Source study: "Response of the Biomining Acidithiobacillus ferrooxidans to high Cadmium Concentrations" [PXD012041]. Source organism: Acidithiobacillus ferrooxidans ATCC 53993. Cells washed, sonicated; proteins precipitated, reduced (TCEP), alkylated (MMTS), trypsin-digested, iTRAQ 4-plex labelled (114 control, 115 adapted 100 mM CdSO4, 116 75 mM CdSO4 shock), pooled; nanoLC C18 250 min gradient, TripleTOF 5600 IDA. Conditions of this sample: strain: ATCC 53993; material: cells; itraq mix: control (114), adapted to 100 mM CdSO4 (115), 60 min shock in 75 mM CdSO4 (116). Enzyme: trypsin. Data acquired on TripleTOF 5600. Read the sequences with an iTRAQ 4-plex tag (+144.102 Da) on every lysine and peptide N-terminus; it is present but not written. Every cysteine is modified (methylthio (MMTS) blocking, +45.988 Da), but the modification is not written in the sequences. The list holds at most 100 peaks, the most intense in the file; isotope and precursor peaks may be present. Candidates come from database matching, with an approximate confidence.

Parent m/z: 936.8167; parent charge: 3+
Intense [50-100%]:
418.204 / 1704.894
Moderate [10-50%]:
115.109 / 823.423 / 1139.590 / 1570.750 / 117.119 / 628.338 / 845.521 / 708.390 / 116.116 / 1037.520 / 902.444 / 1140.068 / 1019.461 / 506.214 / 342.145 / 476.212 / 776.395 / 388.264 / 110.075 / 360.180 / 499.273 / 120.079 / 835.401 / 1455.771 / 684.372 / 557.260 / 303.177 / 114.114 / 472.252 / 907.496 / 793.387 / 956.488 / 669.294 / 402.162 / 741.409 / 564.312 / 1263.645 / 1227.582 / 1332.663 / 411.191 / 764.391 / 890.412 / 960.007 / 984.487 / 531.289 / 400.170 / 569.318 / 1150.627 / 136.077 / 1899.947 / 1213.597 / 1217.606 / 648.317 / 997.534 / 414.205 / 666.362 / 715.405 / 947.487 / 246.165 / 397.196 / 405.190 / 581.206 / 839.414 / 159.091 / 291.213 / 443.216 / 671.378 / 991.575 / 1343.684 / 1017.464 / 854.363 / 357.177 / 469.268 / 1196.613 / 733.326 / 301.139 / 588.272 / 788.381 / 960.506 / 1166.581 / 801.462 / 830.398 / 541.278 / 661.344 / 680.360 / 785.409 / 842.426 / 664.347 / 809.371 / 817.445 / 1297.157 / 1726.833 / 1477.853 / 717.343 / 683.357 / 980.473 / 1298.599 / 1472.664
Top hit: ASDIPFDVDGRDIILVDDVLYTGR
Estimated probability: 90%
Modified residues: only the fixed ones
Molecular formula: C122[13C]3H198N31[15N]O41
Bonds covered: 11 of 23
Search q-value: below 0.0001
Neutral mass: 2807.428 Da
Order not fixed by the main ion series: F6-D7, V8-D9, G10-I14, V16-D17, V19-R24
Interpreted peaks: reporter at 114.114 | reporter at 115.109 | reporter at 116.116 | reporter at 117.119 | immonium F at 120.079 | immonium Y at 136.077 | b2 at 303.177 | b3 at 418.204 | b4 at 531.289 | b5 at 628.338 | y6 at 708.390 | b13-H2O^2 at 764.391 | y7 at 823.423 | y17^2 at 960.007 | y17^2 M+1 at 960.506 | y9 at 1037.520 | y20^2 at 1139.590 | y10 at 1150.627 | y23^2 at 1297.157 | y15 at 1704.894